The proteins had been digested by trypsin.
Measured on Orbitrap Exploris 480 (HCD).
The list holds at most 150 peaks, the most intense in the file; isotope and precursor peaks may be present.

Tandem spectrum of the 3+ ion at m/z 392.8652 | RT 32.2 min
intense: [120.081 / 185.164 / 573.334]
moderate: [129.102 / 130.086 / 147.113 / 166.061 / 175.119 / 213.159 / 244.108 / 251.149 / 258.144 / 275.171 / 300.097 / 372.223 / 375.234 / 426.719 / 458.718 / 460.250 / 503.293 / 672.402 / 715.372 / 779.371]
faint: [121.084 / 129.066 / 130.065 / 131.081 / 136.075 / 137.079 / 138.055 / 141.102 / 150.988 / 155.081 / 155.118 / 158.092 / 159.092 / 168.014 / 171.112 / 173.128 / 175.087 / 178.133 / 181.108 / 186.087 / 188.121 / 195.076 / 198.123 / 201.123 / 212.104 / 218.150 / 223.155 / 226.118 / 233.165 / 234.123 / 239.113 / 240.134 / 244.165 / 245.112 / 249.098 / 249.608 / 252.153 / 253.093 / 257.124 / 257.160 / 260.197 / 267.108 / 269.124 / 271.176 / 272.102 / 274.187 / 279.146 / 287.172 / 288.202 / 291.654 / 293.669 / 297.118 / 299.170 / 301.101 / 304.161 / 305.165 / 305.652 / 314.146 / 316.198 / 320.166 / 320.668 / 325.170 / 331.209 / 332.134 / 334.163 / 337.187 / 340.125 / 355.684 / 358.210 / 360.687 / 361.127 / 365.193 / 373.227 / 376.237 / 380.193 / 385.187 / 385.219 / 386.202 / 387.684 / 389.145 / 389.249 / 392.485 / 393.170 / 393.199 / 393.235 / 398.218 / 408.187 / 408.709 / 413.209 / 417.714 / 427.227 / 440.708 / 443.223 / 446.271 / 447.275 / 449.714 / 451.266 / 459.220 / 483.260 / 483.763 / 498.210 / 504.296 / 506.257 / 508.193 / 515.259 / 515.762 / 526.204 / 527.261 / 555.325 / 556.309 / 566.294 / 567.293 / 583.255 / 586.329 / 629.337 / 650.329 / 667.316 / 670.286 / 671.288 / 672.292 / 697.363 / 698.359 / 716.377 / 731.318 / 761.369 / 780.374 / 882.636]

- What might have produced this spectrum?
  FLHEM(ox)GATVR [99%]

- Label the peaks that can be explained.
  120.081 -> imm. F | 121.084 -> imm. F iso1 | 158.092 -> y1-NH3+ | 175.119 -> y1+ | 188.121 -> y3++ | 233.165 -> a2+ | 257.160 -> y2-NH3+ | 274.187 -> y2+ | 358.210 -> y3-NH3+ | 375.234 -> y3+ | 376.237 -> y3+ iso1 | 380.193 -> int(LHE) | 398.218 -> b3+ | 426.719 -> y8-CH4SO++ | 446.271 -> y4+ | 447.275 -> y4+ iso1 | 449.714 -> y8-H2O++ | 458.718 -> y8++ | 459.220 -> y8++ iso1 | 483.260 -> y9-CH4SO++ | 483.763 -> y9-CH4SO++ iso1 | 503.293 -> y5+ | 504.296 -> y5+ iso1 | 506.257 -> y9-H2O++ | 515.259 -> y9++ | 515.762 -> y9++ iso1 | 527.261 -> b4+ | 586.329 -> y6-CH4SO+ | 650.329 -> y6+ | 667.316 -> b6-CH4SO+ | 715.372 -> y7-CH4SO+ | 716.377 -> y7-CH4SO+ iso1 | 731.318 -> b6+ | 779.371 -> y7+ | 780.374 -> y7+ iso1